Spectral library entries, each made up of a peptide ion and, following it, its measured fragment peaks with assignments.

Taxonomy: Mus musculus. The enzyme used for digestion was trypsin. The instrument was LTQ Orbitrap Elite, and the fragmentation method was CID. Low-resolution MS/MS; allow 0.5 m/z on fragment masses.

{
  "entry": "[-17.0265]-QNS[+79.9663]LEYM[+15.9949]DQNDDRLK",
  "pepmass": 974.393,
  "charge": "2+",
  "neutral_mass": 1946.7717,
  "peakList": [[408.07,26,"b4-H3PO4"],[416.13,30,"y3"],[531.23,35,"y4"],[635.19,43,"b5"],[655.24,20],[657.42,60,"y10++"],[721.95,82,"y11++"],[778.42,57,"y12++"],[779.25,18],[798.06,24,"b6"],[839.23,24],[840.30,19],[861.91,22,"y13++"],[871.35,32,"y7-NH3"],[884.99,26],[888.38,71,"y7"],[889.32,40,"y7 isotope"],[893.59,152],[894.42,76],[907.49,35],[908.40,21],[916.56,142],[917.44,104],[925.54,999,"precursor-H3PO4++"],[926.44,435],[927.33,25],[933.66,34],[940.54,22],[941.39,23],[942.49,211],[943.38,77],[956.48,41],[957.47,37],[1003.38,32,"y8"],[1004.44,21,"y8 isotope"],[1109.42,18],[1150.44,30,"y9"],[1151.39,21,"y9 isotope"],[1313.55,33,"y10"],[1314.47,25,"y10 isotope"]]
}
ID confidence: 99%